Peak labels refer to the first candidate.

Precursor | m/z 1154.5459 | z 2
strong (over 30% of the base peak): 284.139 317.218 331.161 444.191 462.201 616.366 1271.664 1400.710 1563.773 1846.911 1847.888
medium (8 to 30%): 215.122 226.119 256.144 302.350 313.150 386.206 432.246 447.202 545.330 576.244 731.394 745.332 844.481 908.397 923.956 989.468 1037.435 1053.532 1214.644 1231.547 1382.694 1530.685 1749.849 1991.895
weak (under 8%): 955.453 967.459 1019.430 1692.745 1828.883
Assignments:
| m/z | ion |
|---|---|
| 256.14 | internal PW-CO |
| 284.14 | internal PW |
| 313.15 | b3-H2O |
| 317.22 | y3 |
| 331.16 | b3 |
| 432.25 | y4 |
| 444.19 | b4-H2O |
| 447.20 | internal PWY |
| 462.20 | b4 |
| 545.33 | y5 |
| 576.24 | internal PWYE |
| 616.37 | y6 |
| 731.39 | y7 |
| 745.33 | b6 |
| 844.48 | y8 |
| 908.40 | b7 |
| 923.96 | y16^2+ |
| 989.47 | y17^2+ |
| 1019.43 | b8-H2O |
| 1037.44 | b8 |
| 1053.53 | y18^2+ |
| 1214.64 | y11 |
| 1271.66 | y12 |
| 1382.69 | y13-H2O |
| 1400.71 | y13 |
| 1563.77 | y14 |
| 1692.75 | b14 |
| 1749.85 | y15 |
| 1828.88 | y16-H2O |
| 1846.91 | y16 |
| 1991.90 | b17 |
Leading candidate: SDKMPWYEGPC[+57.0215]LIDAIDGLK [fairly high]
Modifications: carbamidomethylation on C11
Monoisotopic mass: 2307.0915 Da
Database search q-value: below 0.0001
Organism: Giardia duodenalis
Observed mass: 2307.077 Da
Order not fixed by the main ion series: S1-D2, P10-L12, G18-K20

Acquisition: Sampled organism(s): Giardia duodenalis assemblage B. Sample conditions: strain: WBC6; material: trophozoites; genotype: wild type (untransfected); medium: modified TYI-S-33. The protein sample was treated with trypsin for digestion. Fragment spectra were generated by HCD and measured on Q Exactive HF.